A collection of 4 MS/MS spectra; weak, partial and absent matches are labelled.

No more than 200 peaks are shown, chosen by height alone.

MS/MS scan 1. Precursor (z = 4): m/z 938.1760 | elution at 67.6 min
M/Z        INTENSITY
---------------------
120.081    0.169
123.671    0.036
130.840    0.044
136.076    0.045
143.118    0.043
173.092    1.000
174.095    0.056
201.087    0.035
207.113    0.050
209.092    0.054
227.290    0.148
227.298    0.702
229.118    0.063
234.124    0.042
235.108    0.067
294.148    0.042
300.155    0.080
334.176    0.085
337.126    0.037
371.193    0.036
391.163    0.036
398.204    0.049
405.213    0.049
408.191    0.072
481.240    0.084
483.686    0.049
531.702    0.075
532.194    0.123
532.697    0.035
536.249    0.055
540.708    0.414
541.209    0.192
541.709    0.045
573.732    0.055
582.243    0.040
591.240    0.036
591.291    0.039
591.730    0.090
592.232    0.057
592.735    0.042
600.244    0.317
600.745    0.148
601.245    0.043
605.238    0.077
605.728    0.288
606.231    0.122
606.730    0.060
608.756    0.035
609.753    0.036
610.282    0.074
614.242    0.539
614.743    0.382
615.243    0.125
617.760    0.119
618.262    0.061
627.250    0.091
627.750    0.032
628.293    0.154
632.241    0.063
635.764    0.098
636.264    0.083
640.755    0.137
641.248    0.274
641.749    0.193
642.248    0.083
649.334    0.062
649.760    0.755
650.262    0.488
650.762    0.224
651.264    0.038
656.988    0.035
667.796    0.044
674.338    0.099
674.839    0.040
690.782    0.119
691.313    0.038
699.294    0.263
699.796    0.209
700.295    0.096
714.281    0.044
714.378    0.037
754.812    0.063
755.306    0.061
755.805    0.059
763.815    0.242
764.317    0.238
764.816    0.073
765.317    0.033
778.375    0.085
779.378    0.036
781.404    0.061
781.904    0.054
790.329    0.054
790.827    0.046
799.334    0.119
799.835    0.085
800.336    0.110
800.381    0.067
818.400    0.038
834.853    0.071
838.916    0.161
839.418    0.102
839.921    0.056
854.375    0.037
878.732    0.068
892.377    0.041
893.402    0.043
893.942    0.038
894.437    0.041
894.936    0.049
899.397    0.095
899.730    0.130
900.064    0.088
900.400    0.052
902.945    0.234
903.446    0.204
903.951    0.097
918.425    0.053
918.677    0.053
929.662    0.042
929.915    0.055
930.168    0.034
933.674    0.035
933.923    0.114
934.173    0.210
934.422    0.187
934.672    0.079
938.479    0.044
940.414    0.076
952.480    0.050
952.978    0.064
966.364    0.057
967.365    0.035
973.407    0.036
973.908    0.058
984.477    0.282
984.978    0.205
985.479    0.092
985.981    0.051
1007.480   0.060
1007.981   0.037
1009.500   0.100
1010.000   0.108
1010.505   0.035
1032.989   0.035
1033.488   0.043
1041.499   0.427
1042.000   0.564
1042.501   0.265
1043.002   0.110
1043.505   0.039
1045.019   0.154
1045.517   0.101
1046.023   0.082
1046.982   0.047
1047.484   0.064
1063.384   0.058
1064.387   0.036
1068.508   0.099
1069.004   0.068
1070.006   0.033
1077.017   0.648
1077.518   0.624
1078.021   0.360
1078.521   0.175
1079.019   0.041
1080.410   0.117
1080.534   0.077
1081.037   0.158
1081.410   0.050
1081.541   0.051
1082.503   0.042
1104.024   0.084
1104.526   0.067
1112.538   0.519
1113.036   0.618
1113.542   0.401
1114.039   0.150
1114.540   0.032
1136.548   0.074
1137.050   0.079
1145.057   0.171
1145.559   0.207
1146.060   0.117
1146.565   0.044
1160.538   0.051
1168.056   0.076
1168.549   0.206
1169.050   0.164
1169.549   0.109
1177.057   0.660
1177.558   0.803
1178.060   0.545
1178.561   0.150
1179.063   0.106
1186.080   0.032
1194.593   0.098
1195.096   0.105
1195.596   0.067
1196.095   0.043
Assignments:
y2 +M(ox)K	294.148
y3 +N	408.191
y4 +Q	536.249
y5 +I	649.334
y6 +E	778.375
y7 +D	893.402
y11²⁺	674.338
y13²⁺ +TI	781.404
y14²⁺ +D	838.916
y15²⁺ +Q	902.945
y16²⁺ +Y	984.477
y17²⁺ +N	1041.499
y18²⁺ +A	1077.017
y19²⁺ +A	1112.538
y20²⁺ +E	1177.057
b7	966.364
b7²⁺	483.686
b8 +N	1080.410
b8²⁺	540.708
b9²⁺ +F	614.242
b10²⁺ +A	649.760
b11²⁺ +V	699.294
b12²⁺ +E	763.815
b13²⁺ +A	799.334
b14²⁺ +A	834.853
b16²⁺ +NY	973.407
y3-NH3	391.163
y6-CH4SO	714.378
y15-H2O²⁺	893.942
y16-CH4SO²⁺	952.480
y17-CH4SO²⁺	1009.500
y17-NH3²⁺	1032.989
y18-CH4SO²⁺	1045.019
y18-NH3²⁺	1068.508
y19-CH4SO²⁺	1080.534
y19-NH3²⁺	1104.024
y20-CH4SO²⁺	1145.057
y20-H2O²⁺	1168.056
y20-NH3²⁺	1168.549
b8-NH3	1063.384
b8-H2O²⁺	531.702
b8-NH3²⁺	532.194
b9-H2O²⁺	605.238
b9-NH3²⁺	605.728
b10-H2O²⁺	640.755
b10-NH3²⁺	641.248
b11-NH3²⁺	690.782
b12-H2O²⁺	754.812
b13-H2O²⁺	790.329
precursor-H2O⁴⁺	933.674
precursor-NH3⁴⁺	933.923
internal EA-CO	173.092
internal EA	201.087
internal VE	229.118
internal AVE	300.155
internal EIQ	371.193
imm F	120.081
imm Y	136.076
internal EA-CO M+1	174.095
b8-NH3²⁺ M+1	532.697
b8²⁺ M+1	541.209
b8²⁺ M+2	541.709
b9-NH3²⁺ M+1	606.231
b9-NH3²⁺ M+2	606.730
b9²⁺ M+1	614.743
b9²⁺ M+2	615.243
b10-NH3²⁺ M+1	641.749
b10-NH3²⁺ M+2	642.248
b10²⁺ M+1	650.262
b10²⁺ M+2	650.762
b10²⁺ M+3	651.264
y11²⁺ M+1	674.839
b11²⁺ M+1	699.796
b11²⁺ M+2	700.295
b12²⁺ M+1	764.317
b12²⁺ M+2	764.816
b12²⁺ M+3	765.317
y6 M+1	779.378
y13²⁺ M+1	781.904
b13-H2O²⁺ M+1	790.827
b13²⁺ M+1	799.835
b13²⁺ M+2	800.336
y14²⁺ M+1	839.418
y14²⁺ M+2	839.921
y15-H2O²⁺ M+1	894.437
y15-H2O²⁺ M+2	894.936
y15²⁺ M+1	903.446
y15²⁺ M+2	903.951
precursor-NH3⁴⁺ M+1	934.173
precursor-NH3⁴⁺ M+2	934.422
precursor-NH3⁴⁺ M+3	934.672
y16-CH4SO²⁺ M+1	952.978
b7 M+1	967.365
b16²⁺ M+1	973.908
y16²⁺ M+1	984.978
y16²⁺ M+2	985.479
y16²⁺ M+3	985.981
y17-CH4SO²⁺ M+1	1010.000
y17-CH4SO²⁺ M+2	1010.505
y17-NH3²⁺ M+1	1033.488
y17²⁺ M+1	1042.000
y17²⁺ M+2	1042.501
y17²⁺ M+3	1043.002
y18-CH4SO²⁺ M+1	1045.517
y18-CH4SO²⁺ M+2	1046.023
b8-NH3 M+1	1064.387
y18-NH3²⁺ M+1	1069.004
y18²⁺ M+1	1077.518
y18²⁺ M+2	1078.021
y18²⁺ M+3	1078.521
y19-CH4SO²⁺ M+1	1081.037
b8 M+1	1081.410
y19-CH4SO²⁺ M+2	1081.541
y19-NH3²⁺ M+1	1104.526
y19²⁺ M+1	1113.036
y19²⁺ M+2	1113.542
y19²⁺ M+3	1114.039
y20-CH4SO²⁺ M+1	1145.559
y20-CH4SO²⁺ M+2	1146.060
y20-CH4SO²⁺ M+3	1146.565
y20-NH3²⁺ M+1	1169.050
y20-NH3²⁺ M+2	1169.549
y20²⁺ M+1	1177.558
y20²⁺ M+2	1178.060
y20²⁺ M+3	1178.561
ID: QMREM(diox)EENFAVEAANYQDTIGRLQDEIQNM(ox)K
Est. probability: 55%
Lower-ranked matches: QM(diox)REMEENFAVEAANYQDTIGRLQDEIQNM(ox)K 30%
Same sequence; the site is what is uncertain.

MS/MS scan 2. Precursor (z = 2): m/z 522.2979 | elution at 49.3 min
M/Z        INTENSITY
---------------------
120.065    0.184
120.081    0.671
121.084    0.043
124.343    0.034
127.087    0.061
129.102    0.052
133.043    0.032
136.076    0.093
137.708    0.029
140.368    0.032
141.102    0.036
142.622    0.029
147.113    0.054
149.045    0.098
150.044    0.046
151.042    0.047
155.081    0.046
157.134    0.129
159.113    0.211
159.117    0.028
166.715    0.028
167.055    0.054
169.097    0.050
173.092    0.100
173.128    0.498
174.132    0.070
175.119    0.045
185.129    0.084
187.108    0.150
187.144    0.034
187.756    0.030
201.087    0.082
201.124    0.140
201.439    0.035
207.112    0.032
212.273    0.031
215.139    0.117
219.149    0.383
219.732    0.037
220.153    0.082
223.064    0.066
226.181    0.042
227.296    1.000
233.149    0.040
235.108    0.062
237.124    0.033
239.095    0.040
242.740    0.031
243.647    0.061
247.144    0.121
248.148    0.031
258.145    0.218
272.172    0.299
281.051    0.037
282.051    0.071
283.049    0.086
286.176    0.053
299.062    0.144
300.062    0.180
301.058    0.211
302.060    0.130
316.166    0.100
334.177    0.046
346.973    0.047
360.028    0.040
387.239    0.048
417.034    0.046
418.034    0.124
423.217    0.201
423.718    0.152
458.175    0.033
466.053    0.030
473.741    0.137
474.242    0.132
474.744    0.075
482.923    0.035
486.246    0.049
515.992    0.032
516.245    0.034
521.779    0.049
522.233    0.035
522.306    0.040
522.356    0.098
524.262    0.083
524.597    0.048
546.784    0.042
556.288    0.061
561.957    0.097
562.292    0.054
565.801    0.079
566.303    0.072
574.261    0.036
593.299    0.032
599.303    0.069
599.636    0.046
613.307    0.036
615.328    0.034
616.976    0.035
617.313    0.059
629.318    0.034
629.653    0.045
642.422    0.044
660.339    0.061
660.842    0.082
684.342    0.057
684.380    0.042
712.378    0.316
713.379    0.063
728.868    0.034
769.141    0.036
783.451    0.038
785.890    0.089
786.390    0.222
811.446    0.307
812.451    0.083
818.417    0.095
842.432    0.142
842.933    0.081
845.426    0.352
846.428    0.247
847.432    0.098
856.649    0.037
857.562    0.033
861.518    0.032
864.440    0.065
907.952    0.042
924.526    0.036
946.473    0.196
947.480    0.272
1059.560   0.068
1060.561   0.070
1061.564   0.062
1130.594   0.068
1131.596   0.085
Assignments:
y1 +T	120.065
y2 +I	233.149
b3 +GTV	258.145
b6 +HFA	613.307
b7 +V	712.378
b8 +V	811.446
b9 +I	924.526
y2-H2O	215.139
b5-H2O	524.262
a7	684.380
a8	783.451
imm F	120.081
imm F M+1	121.084
b7 M+1	713.379
b8 M+1	812.451
ID: GTVHFAVVIT
Est. probability: 95%
Lower-ranked matches: none

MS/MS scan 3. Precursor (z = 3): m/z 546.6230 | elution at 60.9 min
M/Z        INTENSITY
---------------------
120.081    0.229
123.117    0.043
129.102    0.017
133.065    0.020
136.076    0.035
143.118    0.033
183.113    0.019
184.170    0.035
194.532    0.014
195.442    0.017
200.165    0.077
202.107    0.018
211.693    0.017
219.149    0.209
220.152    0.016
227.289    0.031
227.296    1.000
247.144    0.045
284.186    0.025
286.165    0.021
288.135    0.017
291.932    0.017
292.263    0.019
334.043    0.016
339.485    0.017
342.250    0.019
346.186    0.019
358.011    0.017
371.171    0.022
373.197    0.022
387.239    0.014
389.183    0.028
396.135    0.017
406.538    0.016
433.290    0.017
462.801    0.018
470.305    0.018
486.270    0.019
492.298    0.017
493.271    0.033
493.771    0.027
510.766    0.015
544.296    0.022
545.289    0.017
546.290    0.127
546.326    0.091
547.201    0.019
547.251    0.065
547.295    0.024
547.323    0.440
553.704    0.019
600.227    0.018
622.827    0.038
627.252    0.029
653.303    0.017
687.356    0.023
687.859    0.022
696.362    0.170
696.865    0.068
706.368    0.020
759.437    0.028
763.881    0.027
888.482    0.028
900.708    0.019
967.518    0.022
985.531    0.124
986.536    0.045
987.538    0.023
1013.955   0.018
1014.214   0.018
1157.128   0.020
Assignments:
y6	759.437
y7 +E	888.482
y8 +P	985.531
y8²⁺	493.271
y11²⁺ +GTT	622.827
y12²⁺ +F	696.362
b2 +FV	247.144
y1-H2O	129.102
y8-H2O	967.518
y12-H2O²⁺	687.356
a2	219.149
imm F	120.081
a2 M+1	220.152
y8²⁺ M+1	493.771
y12-H2O²⁺ M+1	687.859
y12²⁺ M+1	696.865
y8 M+1	986.536
y8 M+2	987.538
ID: FVFGTTPEDILRN(deam)K
Est. probability: 80%
Lower-ranked matches: none

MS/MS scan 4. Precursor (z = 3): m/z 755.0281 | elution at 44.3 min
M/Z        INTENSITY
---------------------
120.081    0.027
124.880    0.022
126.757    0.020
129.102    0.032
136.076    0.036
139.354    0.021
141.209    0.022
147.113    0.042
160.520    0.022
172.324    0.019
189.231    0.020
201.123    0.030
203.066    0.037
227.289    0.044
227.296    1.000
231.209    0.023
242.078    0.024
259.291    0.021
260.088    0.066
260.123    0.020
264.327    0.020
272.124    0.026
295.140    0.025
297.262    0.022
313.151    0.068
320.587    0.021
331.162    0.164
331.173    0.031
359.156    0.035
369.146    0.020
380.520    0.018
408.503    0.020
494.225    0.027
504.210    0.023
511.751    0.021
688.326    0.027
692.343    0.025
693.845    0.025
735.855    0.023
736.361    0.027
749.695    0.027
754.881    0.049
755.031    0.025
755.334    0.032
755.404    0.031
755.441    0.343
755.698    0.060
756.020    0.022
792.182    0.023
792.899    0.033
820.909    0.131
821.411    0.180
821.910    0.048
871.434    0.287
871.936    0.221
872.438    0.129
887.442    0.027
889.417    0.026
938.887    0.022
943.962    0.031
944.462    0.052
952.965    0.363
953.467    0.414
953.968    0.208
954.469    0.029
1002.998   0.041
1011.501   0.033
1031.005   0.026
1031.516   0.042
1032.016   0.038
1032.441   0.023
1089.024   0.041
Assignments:
y1 +K	147.113
y8	1011.501
y11²⁺ +TRN(deam)	692.343
y12²⁺ +S	735.855
y14²⁺ +GL	820.909
y15²⁺ +T	871.434
y16²⁺ +Y	952.965
y18²⁺ +GV	1031.005
b2 +SD	203.066
b3 +G	260.088
b4 +V	359.156
y1-H2O	129.102
y16-H2O²⁺	943.962
b3-H2O	242.078
b5-H2O	504.210
a4	331.162
precursor³⁺	755.031
internal DGV	272.124
imm Y	136.076
y12²⁺ M+1	736.361
y14²⁺ M+1	821.411
y14²⁺ M+2	821.910
y15²⁺ M+1	871.936
y15²⁺ M+2	872.438
y16-H2O²⁺ M+1	944.462
y16²⁺ M+1	953.467
y16²⁺ M+2	953.968
y16²⁺ M+3	954.469
y18²⁺ M+1	1031.516
y18²⁺ M+2	1032.016
ID: SDGVYTGLSTRN(deam)QETYETLK
Est. probability: 85%
Lower-ranked matches: none

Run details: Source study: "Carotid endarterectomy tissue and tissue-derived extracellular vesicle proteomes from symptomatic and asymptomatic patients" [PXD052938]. Species of origin: Homo sapiens. Carotid endarterectomy specimens from symptomatic and asymptomatic patients were dissected into the maximally diseased plaque zone and adjacent marginal zones. Extracellular vesicles were isolated from each region and profiled by label-free proteomics alongside a subset of intact tissues. The aim is to see how the plaque vesicle proteome differs by symptom status and tissue region. Proteins were cut into peptides with trypsin. Instrument used: Orbitrap Exploris 480. Fragmentation used: HCD.